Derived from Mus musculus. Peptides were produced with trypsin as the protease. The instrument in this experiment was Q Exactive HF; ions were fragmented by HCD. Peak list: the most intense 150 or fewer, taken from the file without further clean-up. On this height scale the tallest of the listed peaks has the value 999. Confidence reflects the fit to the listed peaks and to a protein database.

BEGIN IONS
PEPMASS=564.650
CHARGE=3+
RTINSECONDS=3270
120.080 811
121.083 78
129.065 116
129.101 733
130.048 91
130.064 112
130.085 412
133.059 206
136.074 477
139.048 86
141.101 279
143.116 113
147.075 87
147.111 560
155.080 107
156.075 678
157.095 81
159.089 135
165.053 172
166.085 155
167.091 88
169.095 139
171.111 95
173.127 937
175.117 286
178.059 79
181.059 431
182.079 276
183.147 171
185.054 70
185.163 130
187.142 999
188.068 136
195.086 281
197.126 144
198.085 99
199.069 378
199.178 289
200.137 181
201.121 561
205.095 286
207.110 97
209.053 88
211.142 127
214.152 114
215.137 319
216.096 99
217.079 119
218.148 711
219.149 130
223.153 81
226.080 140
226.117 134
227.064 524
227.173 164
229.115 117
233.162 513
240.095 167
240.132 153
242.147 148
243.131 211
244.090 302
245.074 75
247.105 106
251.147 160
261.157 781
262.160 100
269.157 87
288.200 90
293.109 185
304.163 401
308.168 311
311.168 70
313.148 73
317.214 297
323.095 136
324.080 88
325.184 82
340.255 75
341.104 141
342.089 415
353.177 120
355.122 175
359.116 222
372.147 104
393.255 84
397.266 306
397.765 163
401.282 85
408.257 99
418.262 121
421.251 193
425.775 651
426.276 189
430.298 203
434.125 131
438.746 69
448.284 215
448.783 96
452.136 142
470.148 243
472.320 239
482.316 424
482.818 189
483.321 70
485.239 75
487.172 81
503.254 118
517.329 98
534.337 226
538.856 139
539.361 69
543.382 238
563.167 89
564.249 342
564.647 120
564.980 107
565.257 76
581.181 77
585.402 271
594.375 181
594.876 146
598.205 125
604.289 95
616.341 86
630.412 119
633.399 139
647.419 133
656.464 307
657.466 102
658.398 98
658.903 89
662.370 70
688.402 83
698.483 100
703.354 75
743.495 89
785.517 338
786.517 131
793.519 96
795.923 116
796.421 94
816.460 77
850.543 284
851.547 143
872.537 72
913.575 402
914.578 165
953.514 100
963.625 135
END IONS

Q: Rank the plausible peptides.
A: EDDQQLLGHLLLVAK - firm

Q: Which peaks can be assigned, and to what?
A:
* 129.10 = y1-H2O
* 130.09 = y1-NH3
* 147.11 = y1
* 200.14 = y2-H2O
* 201.12 = y2-NH3
* 217.08 = a2
* 218.15 = y2
* 219.15 = y2 M+1
* 227.06 = b2-H2O
* 245.07 = b2
* 308.17 = int. LGH
* 317.21 = y3
* 340.26 = int. LLL
* 342.09 = b3-H2O
* 359.12 = int. DDQ
* 372.15 = int. DQQ
* 397.27 = y7^2
* 397.77 = y7^2 M+1
* 421.25 = int. LLGH
* 425.78 = y8^2
* 426.28 = y8^2 M+1
* 430.30 = y4
* 470.15 = b4-H2O
* 482.32 = y9^2
* 482.82 = y9^2 M+1
* 483.32 = y9^2 M+2
* 487.17 = int. DDQQ
* 538.86 = y10^2
* 539.36 = y10^2 M+1
* 543.38 = y5
* 564.65 = prec^3
* 564.98 = prec^3 M+1
* 594.38 = y11-NH3^2
* 594.88 = y11-NH3^2 M+1
* 598.21 = b5-H2O
* 656.46 = y6
* 657.47 = y6 M+1
* 658.40 = y12-NH3^2
* 658.90 = y12-NH3^2 M+1
* 793.52 = y7
* 850.54 = y8
* 851.55 = y8 M+1
* 963.63 = y9

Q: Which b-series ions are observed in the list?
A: b2.

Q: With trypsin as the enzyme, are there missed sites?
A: It has none.

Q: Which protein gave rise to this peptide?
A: Adenosine 5'-monophosphoramidase HINT2 (Hint2, Q9D0S9), residues 105 to 119.

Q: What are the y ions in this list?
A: y1, y2, y3, y4, y5, y6, y7, y8, y9 and y10.